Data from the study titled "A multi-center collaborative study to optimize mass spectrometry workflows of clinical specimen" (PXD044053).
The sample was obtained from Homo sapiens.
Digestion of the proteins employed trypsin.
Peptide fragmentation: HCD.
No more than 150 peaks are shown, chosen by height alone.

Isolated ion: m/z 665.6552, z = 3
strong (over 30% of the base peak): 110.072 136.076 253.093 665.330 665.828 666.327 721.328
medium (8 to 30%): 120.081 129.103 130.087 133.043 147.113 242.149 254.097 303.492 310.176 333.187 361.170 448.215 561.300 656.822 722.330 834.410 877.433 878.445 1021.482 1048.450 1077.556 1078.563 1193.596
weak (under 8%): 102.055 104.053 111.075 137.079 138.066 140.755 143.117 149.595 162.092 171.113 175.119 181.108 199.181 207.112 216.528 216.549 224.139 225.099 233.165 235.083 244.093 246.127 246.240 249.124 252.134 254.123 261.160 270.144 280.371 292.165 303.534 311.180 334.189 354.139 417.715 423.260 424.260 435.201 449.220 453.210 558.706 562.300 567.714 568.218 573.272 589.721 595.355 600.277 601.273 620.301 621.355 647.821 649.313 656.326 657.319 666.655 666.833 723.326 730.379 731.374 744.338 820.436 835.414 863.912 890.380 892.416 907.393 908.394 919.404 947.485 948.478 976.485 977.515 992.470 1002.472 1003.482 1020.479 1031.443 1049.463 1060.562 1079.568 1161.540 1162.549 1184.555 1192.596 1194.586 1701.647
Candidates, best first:
1. (+42.01)-NLNEKDYELLC(+57.02)LDGTR - moderate, 75%
2. anything else - very low, 25%
Peak labels: 102.055 = Imm-E, 133.043 = Imm-C(cam), 136.076 = Imm-Y, 137.079 = Imm-Y 13C, 175.119 = y1, 242.149 = a2, 252.134 = b2-H2O, 270.144 = b2, 333.187 = y3, 334.189 = y3 13C, 361.170 = y6++, 417.715 = y7++, 448.215 = y4, 449.220 = y4 13C, 561.300 = y5, 562.300 = y5 13C, 620.301 = y10++, 721.328 = y6, 722.330 = y6 13C, 834.410 = y7, 835.414 = y7 13C, 919.404 = b7, 947.485 = y8, 1031.443 = b8-NH3, 1048.450 = b8, 1049.463 = b8 13C, 1161.540 = b9, 1162.549 = b9 13C